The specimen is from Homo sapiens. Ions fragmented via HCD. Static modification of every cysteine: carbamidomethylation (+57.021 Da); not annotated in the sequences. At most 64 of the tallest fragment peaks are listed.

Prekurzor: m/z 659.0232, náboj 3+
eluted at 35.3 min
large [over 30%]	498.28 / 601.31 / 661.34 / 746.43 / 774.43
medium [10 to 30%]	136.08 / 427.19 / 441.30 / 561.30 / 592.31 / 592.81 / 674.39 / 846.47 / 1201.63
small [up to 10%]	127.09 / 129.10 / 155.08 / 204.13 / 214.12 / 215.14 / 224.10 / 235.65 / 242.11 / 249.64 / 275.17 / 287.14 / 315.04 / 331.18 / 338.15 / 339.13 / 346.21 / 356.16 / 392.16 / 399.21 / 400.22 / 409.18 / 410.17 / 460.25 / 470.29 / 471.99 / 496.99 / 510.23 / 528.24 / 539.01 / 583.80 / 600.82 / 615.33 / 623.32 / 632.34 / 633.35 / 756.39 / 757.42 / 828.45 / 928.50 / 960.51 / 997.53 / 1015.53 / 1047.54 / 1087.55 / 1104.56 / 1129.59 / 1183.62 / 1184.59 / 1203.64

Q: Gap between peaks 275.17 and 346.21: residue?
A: Gap of 71.04 observed, consistent with residue mass 71.04 for alanine (A).

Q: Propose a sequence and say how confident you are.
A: RQNVYIPGSNATLTNAAGK
Chance of being right: 0.90
Close rivals: none

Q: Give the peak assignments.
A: 204.13 y2, 275.17 y3, 346.21 y4, 460.25 y5, 561.30 y6, 674.39 y7, 846.47 y9, 960.51 y10, 1047.54 y11, 1104.56 y12, 1201.63 y13, 601.31 y13^2, 399.21 b3, 498.28 b4, 249.64 b4^2, 661.34 b5, 331.18 b5^2, 774.43 b6, 928.50 b8, 1015.53 b9, 1129.59 b10, 600.82 b11^2, 129.10 y1-H2O, 757.42 y8-H2O, 828.45 y9-H2O, 1087.55 y12-NH3, 1183.62 y13-H2O, 1184.59 y13-NH3, 592.81 y13-NH3^2, 997.53 b9-H2O, 470.29 a4, 633.35 a5, 746.43 a6, 127.09 int(PG-CO), 155.08 int(PG), 214.12 int(NV), 215.14 int(TL), 224.10 int(PGS-H2O), 242.11 int(PGS), 287.14 int(NAT), 356.16 int(PGSN), 400.22 int(NATL), 427.19 int(PGSNA), 528.24 int(PGSNAT), 136.08 Y immonium

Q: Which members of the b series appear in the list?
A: b3, b4, b5, b6, b8, b9, b10 and b11.